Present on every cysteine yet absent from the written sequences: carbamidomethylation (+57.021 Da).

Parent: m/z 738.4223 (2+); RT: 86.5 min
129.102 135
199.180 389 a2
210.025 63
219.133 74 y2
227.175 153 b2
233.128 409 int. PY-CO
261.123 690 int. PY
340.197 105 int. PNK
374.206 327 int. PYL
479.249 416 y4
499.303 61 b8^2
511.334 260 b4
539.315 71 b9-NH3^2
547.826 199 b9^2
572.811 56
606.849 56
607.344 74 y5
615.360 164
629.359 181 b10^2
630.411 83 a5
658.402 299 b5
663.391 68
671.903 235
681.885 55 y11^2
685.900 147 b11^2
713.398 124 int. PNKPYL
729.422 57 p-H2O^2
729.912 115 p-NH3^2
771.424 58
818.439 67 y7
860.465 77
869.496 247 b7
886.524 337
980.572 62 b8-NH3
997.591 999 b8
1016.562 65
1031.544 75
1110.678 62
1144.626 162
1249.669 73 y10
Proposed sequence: LLQRFPNKPYLS (99%)
Modified residues: none | Chemical formula: C70H110N18O17 | Calculated monoisotopic mass: 1474.8296 Da | Mass error: +0.3 ppm | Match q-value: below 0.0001 | From protein: Small ribosomal subunit protein mS37 (CHCHD1, Q96BP2) | Organism: Homo sapiens | Order not fixed by the main ion series: Q3-R4, P6-N7

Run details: The study covers Homo sapiens and Mus musculus. Proteins were digested with trypsin. Mass spectrometer used: Q Exactive.